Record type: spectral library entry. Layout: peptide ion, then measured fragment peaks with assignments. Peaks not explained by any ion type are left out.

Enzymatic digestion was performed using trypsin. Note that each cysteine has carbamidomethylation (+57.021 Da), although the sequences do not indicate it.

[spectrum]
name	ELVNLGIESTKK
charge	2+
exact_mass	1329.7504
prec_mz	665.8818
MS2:
- 129.10 [58%] = y1-H2O
- 130.09 [12%] = y1-NH3
- 147.11 [20%] = y1
- 214.12 [18%] = int VN
- 215.14 [91%] = a2
- 230.15 [12%] = int TK
- 243.13 [76%] = b2
- 324.19 [14%] = b3-H2O
- 456.24 [17%] = b4
- 592.34 [20%] = y5
- 762.44 [100%] = y7
- 875.52 [21%] = y8
- 989.56 [60%] = y9
- 1088.62 [17%] = y10
Conf.: confident, 99%

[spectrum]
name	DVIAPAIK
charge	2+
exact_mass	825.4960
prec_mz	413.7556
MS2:
- 70.07 [9%] = imm. P
- 72.08 [33%] = imm. V
- 84.08 [7%] = imm. K-NH3
- 86.10 [73%] = imm. L/I
- 129.10 [11%] = y1-H2O
- 130.09 [4%] = y1-NH3
- 141.10 [7%] = int AP-CO
- 147.11 [8%] = y1
- 169.10 [18%] = int AP
- 185.17 [22%] = int VI-CO
- 187.11 [100%] = a2
- 213.16 [3%] = int VI
- 215.10 [11%] = b2
- 240.14 [4%] = int APA
- 260.20 [9%] = y2
- 282.18 [8%] = int IAP
- 331.23 [2%] = y3
- 353.22 [6%] = int IAPA
- 428.29 [33%] = y4
- 499.32 [8%] = y5
- 612.41 [4%] = y6
Conf.: confident, 99%

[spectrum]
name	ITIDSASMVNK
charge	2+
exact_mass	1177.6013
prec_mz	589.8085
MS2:
- 84.08 [9%] = imm. K-NH3
- 86.10 [100%] = imm. L/I
- 129.10 [13%] = y1-H2O
- 147.11 [10%] = y1
- 187.14 [64%] = a2
- 197.13 [13%] = b2-H2O
- 201.12 [9%] = int ID-CO
- 215.14 [36%] = b2
- 229.12 [3%] = int ID
- 261.16 [12%] = y2
- 310.21 [3%] = b3-H2O
- 360.22 [8%] = y3
- 491.26 [3%] = y4
- 578.30 [12%] = y5
- 649.33 [3%] = y6
- 736.37 [21%] = y7
- 851.39 [28%] = y8
- 964.48 [19%] = y9
Conf.: confident, 99%